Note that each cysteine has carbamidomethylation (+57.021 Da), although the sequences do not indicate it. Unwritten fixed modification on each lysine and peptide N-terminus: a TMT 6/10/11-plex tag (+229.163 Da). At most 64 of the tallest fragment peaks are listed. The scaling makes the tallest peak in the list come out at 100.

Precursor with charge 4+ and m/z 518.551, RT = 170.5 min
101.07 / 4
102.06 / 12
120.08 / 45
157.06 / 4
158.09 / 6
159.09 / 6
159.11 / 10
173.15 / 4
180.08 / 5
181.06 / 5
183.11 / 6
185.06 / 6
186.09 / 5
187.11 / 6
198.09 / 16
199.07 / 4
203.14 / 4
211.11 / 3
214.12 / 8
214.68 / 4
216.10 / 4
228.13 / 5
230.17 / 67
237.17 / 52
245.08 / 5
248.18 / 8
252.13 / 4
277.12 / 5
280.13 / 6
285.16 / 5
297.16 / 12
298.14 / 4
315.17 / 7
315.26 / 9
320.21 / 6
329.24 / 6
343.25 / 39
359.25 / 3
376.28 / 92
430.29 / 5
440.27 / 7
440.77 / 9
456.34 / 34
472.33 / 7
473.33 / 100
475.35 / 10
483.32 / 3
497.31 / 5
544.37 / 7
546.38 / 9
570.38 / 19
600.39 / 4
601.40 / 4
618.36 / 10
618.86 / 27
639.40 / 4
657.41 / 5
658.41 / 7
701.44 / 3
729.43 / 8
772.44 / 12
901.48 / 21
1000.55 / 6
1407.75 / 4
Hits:
1. LINSDEVQSVVNAPK (99%)
Formula: C85[13C]8H157N21[15N]2O29
Cleavages seen: 11 of 14
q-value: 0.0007
Labelled peaks:
y2 473.33
y1 376.28
cleaved tag 230.17
y2++ 237.17
b1 343.25
b2 456.34
b6 901.48
b3 570.38
int. QS-H2O 198.09
b5 772.44
int. INS-H2O 297.16
immonium E 102.06
int. SV-CO 159.11
a1 315.26
int. VN 214.12
y3 544.37
y4 658.41
int. INS 315.17
int. NA-CO 158.09
b7 1000.55
int. SV 187.11
int. IN 228.13
int. NA 186.09
b4 657.41
int. VNA 285.16
int. DE 245.08
immonium Q 101.07
int. QS 216.10
b4-H2O 639.40
y1-NH3 359.25

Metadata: Origin (species): Emiliania huxleyi. Cleaved with trypsin. The instrument in this experiment was Q Exactive HF; ions were fragmented by HCD.